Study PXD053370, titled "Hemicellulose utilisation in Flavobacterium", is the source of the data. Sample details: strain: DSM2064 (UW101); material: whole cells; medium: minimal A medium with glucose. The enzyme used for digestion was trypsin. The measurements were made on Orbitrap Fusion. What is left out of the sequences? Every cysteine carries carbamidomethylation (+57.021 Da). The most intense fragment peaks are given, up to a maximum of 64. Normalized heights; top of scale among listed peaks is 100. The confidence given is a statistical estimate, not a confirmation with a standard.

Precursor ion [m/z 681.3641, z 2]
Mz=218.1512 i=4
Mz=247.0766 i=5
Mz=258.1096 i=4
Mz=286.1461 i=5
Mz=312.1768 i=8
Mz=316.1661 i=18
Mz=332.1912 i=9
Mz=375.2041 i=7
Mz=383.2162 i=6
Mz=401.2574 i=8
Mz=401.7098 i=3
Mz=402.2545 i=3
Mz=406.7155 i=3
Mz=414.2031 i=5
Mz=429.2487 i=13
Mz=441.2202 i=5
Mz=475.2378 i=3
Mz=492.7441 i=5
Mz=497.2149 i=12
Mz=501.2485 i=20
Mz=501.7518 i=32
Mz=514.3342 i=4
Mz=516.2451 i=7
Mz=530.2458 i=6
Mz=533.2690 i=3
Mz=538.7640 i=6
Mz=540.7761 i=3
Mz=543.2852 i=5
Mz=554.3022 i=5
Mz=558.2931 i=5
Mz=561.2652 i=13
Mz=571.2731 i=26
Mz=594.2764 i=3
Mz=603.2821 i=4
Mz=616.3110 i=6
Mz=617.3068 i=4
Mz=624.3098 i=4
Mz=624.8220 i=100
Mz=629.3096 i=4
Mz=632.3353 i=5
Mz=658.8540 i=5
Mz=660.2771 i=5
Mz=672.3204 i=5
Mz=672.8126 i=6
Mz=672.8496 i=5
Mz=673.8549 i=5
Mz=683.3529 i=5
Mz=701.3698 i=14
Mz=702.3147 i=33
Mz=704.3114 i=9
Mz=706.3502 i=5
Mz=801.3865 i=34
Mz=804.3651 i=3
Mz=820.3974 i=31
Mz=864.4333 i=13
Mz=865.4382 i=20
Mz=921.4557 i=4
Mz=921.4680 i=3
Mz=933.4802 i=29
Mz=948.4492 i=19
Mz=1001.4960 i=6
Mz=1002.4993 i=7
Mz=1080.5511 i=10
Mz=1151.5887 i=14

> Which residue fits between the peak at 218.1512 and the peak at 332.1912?
A gap of 114.0400 fits asparagine (N), residue mass 114.0429.

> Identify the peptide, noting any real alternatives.
IPAFLNCTLNAK
P(correct): 0.99

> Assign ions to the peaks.
218.1512 y2 | 316.1661 internal-PAF | 332.1912 y3 | 375.2041 internal-FLN | 429.2487 b4 | 540.7761 y9++ | 616.3110 y11-NH3++ | 624.8220 y11++ | 672.8496 parent-NH3++ | 706.3502 y6 | 820.3974 y7 | 933.4802 y8 | 1080.5511 y9 | 1151.5887 y10
Probably co-isolated: DMIHYFIEHR (2+, m/z 680.83): 247.0766 b2 | 312.1768 y2 | 441.2202 y3 | 497.2149 b4 | 554.3022 y4 | 660.2771 b5 | 701.3698 y5 | 864.4333 y6 | 1001.4960 y7